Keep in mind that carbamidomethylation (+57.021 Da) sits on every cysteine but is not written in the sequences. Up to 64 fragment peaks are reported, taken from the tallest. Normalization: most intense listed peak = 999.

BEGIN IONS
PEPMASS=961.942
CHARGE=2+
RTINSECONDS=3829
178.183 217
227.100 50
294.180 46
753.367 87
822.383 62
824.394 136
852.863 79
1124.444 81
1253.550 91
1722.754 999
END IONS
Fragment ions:
294.18 → y2 +FK
824.39 → y7
1253.55 → y10 +ENW
1722.75 → y14
Suggested sequence: VTPGWEENWAGCLEFK, probability 90%
Elemental formula: C88H123N21O26S
Monoisotopic mass: 1921.8669 Da
Intensity explained: 69%
Backbone bonds with an ion: 4 of 15
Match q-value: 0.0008
Protein match: Glutathione S-transferase D1 (GstD1, P20432)
Location: 190-205
Taxon: Drosophila melanogaster

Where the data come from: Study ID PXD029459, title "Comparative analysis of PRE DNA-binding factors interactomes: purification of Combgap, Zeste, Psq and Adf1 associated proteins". The sample comes from Drosophila melanogaster. For digestion, trypsin was used. Measured on Orbitrap Fusion Lumos.